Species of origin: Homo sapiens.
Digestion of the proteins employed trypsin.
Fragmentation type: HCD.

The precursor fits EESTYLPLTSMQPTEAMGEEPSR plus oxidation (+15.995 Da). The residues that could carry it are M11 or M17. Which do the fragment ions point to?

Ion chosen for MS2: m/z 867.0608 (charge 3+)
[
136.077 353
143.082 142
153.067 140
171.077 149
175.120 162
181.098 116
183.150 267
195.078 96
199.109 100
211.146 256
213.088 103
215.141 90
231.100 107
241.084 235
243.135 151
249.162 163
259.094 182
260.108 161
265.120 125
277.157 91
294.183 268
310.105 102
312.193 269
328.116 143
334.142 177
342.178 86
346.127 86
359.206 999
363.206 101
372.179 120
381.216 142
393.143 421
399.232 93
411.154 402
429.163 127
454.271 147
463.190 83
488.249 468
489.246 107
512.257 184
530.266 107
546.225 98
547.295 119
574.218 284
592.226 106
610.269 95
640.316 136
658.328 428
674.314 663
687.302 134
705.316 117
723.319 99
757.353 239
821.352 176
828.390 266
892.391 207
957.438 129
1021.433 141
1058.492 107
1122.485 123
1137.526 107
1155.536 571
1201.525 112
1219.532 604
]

On the basis of y7 at 821.352, y8 at 892.391 and y11 at 1219.532, the site that fits is M17, not M11. The modification is located at M17, i.e. EESTYLPLTSMQPTEAM[Oxidation]GEEPSR.

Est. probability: 99%
Ion assignments: 136.077 imm(Y) | 175.120 y1 | 181.098 int PT-H2O | 183.150 int LP-CO | 199.109 int PT | 211.146 int LP | 215.141 int LT | 231.100 a2 | 241.084 b2-H2O | 249.162 int YL-CO | 259.094 b2 | 260.108 int MQ | 265.120 int TY | 277.157 int YL | 294.183 int PLT-H2O | 312.193 int PLT | 328.116 b3-H2O | 342.178 y3-NH3 | 346.127 b3 | 359.206 y3 | 429.163 b4-H2O | 488.249 y4 | 530.266 int PLTSM | 546.225 int PTEAM[Oxidation] | 592.226 b5-H2O | 610.269 y11^2+ | 658.328 int PLTSMQ | 674.314 y6 | 705.316 b6-H2O | 723.319 b6 | 757.353 y7-CH4SO | 821.352 y7 | 828.390 y8-CH4SO | 892.391 y8 | 957.438 y9-CH4SO | 1021.433 y9 | 1122.485 y10 | 1155.536 y11-CH4SO | 1201.525 y11-H2O | 1219.532 y11